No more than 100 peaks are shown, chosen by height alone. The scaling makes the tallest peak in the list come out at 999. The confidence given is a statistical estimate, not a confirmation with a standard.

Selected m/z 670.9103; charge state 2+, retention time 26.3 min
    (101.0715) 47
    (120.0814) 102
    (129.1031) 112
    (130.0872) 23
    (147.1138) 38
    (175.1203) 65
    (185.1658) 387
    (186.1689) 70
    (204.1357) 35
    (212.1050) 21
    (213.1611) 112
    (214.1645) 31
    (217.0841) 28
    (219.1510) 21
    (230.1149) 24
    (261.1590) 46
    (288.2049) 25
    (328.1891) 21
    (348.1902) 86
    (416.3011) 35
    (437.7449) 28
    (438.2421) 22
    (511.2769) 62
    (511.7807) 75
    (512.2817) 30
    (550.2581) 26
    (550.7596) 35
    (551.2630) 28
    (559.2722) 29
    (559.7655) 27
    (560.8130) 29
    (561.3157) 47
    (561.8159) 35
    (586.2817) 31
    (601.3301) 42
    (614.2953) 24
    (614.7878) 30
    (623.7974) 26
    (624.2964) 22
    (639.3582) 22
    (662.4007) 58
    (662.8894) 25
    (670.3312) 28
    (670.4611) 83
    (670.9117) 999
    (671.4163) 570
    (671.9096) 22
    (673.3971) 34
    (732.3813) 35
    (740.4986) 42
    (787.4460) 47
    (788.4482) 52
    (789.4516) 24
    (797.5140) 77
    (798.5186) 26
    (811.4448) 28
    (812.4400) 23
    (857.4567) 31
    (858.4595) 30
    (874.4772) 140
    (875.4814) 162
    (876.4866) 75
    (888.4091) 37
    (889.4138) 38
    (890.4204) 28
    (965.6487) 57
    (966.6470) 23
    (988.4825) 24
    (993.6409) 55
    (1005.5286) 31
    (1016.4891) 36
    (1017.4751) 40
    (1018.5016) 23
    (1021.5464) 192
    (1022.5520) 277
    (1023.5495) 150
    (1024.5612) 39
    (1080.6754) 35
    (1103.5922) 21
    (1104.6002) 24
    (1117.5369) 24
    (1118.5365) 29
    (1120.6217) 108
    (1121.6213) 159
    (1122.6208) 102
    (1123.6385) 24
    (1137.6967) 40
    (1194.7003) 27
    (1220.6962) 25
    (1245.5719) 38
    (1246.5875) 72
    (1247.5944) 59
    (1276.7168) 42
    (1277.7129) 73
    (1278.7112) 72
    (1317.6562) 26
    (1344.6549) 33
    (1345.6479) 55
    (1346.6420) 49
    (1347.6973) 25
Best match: RILLLMGPVSGGK [0.90]
PTMs: none
Calculated monoisotopic mass: 1339.8010 Da
Mass error: +3.8 ppm
Cleavages seen: 7 of 12
Source protein: PrkA serine protein kinase C-terminal domain (DEACI_1900, A0A8S0XBH5)
Precursor neutral mass: 1339.806 Da
Order taken from the database: R1-L5, P8-V9
Labelled peaks:
129.1031 y1-H2O
130.0872 y1-NH3
147.1138 y1
204.1357 y2
261.1590 y3
348.1902 y4
601.3301 y7
662.4007 p-NH3(2+)
670.9117 p(2+)
671.4163 p(2+)+i
732.3813 y8
740.4986 b6
797.5140 b7
798.5186 b7+i
993.6409 b9
1080.6754 b10
1137.6967 b11
1194.7003 b12
Another precursor seems to contribute: IVDTTLRDGEQTAGVVFSNQEKLR [z=4] - y1 175.1203, b2 213.1611, y2 288.2049, b3 328.1891, y3 416.3011, y6 787.4460, y7 874.4772, y8 1021.5464, y9 1120.6217, y11 1276.7168

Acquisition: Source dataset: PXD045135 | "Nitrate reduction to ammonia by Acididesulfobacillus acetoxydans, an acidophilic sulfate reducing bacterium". The analysed material came from Acididesulfobacillus acetoxydans. The sample: strain: DSM 29876; material: cells; medium: anoxic basal medium with glycerol and yeast extract; time: mid-exponential phase; treatment: nitrate as electron acceptor (20 mM nitrate). Enzyme used for proteolysis: trypsin. MS/MS on Orbitrap Exploris 480, fragmentation by HCD.